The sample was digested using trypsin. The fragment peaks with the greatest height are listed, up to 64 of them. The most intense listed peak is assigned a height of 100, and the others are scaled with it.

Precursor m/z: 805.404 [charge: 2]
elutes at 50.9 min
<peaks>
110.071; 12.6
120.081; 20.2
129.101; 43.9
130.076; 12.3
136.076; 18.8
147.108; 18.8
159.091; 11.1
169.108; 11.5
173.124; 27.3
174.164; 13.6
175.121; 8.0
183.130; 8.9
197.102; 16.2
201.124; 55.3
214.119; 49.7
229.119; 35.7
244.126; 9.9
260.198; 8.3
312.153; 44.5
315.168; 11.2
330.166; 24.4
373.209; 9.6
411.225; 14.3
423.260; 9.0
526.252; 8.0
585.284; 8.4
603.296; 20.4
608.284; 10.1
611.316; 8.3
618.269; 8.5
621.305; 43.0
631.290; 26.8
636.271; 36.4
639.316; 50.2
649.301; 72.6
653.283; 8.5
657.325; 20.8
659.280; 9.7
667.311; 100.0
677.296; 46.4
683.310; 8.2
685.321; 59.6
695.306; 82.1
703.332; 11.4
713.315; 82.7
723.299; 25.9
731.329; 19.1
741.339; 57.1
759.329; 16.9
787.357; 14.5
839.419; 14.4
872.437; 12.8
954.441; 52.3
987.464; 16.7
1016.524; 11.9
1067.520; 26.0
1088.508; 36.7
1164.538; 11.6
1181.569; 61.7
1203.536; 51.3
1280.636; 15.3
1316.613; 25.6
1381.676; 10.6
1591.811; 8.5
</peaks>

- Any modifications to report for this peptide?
  The answer is no.

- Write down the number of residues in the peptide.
  It has 14 residues.

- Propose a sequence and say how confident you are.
  DLTVNIDESFETVK
Conf.: near certain

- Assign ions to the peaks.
  y7 at 839.419, y8 at 954.441, y9 at 1067.520, y10 at 1181.569, y11 at 1280.636, y12 at 1381.676, b2 at 229.119, b3 at 330.166, b9 at 987.464, y1-H2O at 129.101, y10-NH3 at 1164.538, b3-H2O at 312.153, b4-H2O at 411.225, b5-NH3 at 526.252, a2 at 201.124, TVN internal at 315.168, F immonium at 120.081

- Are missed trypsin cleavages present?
  Missed cleavages: none.

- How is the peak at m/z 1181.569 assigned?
  The m/z 1181.569 peak is y10, meaning the last 10 residues (NIDESFETVK), charge 1+.

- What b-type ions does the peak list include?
  b2, b3 and b9.

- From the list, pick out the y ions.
  y7, y8, y9, y10, y11 and y12.